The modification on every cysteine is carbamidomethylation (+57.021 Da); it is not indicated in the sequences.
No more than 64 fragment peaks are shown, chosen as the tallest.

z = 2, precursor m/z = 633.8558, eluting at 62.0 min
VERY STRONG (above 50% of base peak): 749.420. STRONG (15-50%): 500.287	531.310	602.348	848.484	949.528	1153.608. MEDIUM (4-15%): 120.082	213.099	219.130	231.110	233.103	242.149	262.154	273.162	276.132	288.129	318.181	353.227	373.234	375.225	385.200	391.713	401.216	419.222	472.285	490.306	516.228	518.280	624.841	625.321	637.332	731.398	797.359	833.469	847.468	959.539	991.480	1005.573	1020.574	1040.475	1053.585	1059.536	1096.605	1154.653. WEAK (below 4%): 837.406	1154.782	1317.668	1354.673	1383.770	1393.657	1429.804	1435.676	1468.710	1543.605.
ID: LGFTVFAGVLDK
Reliability: 99%
PTMs: none | Elemental formula: C61H95N13O16 | Calculated monoisotopic mass: 1265.7020 Da | Precursor mass error: -3.9 ppm | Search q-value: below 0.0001 | Measured neutral mass: 1265.697 Da | Order not shown by the fragments: G8-V9, D11-K12
Fragment ions: 120.082 = immonium F, 276.132 = FAG internal, 318.181 = b3, 375.225 = y3, 385.200 = GVLD internal, 401.216 = b4-H2O, 419.222 = b4, 500.287 = b5-H2O, 531.310 = y5, 602.348 = y6, 624.841 = parent-H2O^2, 731.398 = y7-H2O, 749.420 = y7, 848.484 = y8, 949.528 = y9, 1005.573 = b10, 1096.605 = y10, 1153.608 = y11

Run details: The enzyme used for digestion was trypsin.